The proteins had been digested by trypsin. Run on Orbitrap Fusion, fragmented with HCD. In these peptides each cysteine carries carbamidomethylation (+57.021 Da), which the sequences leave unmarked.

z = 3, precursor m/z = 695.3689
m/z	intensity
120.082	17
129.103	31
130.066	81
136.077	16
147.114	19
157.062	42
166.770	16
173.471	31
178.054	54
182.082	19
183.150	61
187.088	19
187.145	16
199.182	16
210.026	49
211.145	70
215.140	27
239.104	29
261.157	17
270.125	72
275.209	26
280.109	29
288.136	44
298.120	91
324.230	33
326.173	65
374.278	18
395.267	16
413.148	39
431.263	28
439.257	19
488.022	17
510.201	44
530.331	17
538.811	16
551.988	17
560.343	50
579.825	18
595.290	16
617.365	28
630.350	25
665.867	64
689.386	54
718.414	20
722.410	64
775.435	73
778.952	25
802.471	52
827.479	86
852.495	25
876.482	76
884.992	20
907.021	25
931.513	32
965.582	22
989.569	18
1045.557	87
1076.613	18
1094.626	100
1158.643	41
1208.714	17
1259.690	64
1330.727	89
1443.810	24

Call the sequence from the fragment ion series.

With m/z 695.3689 and charge 3+, the precursor has a neutral mass of 2083.085 Da.

The y series is read from the C-terminus and starts from water plus a proton (19.018):
y1 147.114: +128.096 = K
y2 275.209: +128.095 = K
y3 374.278: +99.069 = V
y(n) 560.343: +186.065 = a gap that fits W, or A + D, or E + G (order open)
y(n) 689.386: +129.043 = E
y(n) 802.471: +113.085 = L/I
y(n) 931.513: +129.042 = E
y(n) 1045.557: +114.044 = N
y(n) 1158.643: +113.086 = L/I
y(n) 1259.690: +101.047 = T
y(n) 1330.727: +71.037 = A
y(n) 1443.810: +113.083 = L/I
MH+ - last y ion: 640.28 = a gap that this step does not resolve

That gives <gap 640.28>LATLNELE<gap 186.065>VKK; these steps do not settle the rest. Leu and Ile weigh the same, so both are written L.

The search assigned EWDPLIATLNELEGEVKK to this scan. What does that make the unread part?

EWDPL accounts for the 640.28 gap (calc. 640.286).
GE accounts for the 186.065 gap (calc. 186.064).
Peptide mass: 2083.084 Da (calculated).

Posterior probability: 99%
Peak labels: 147.11: y1+, 275.21: y2+, 374.28: y3+, 560.34: y5+, 689.39: y6+, 802.47: y7+, 931.51: y8+, 1045.56: y9+, 1158.64: y10+, 579.83: y10++, 1259.69: y11+, 630.35: y11++, 1330.73: y12+, 665.87: y12++, 1443.81: y13+, 722.41: y13++, 778.95: y14++, 827.48: y15++, 551.99: y15+++, 884.99: y16++, 129.10: y1-H2O+, 876.48: y16-NH3++, 298.12: b2-H2O+, 413.15: b3-H2O+, 510.20: b4-H2O+, 288.14: a2+, 183.15: internal PL-CO, 187.15: internal TL-CO, 211.15: internal PL, 215.14: internal TL, 324.23: internal PLI, 326.17: internal DPL, 395.27: internal PLIA, 439.26: internal DPLI
Further peaks fit a co-eluting peptide: IGTPVRDLLEITGTSVGLNK (3+), giving 261.16: y2+, 431.26: y4+, 530.33: y5+, 617.37: y6+, 718.41: y7+, 775.44: y8+, 852.50: b8+, 965.58: b9+, 989.57: y10+, 1094.63: b10+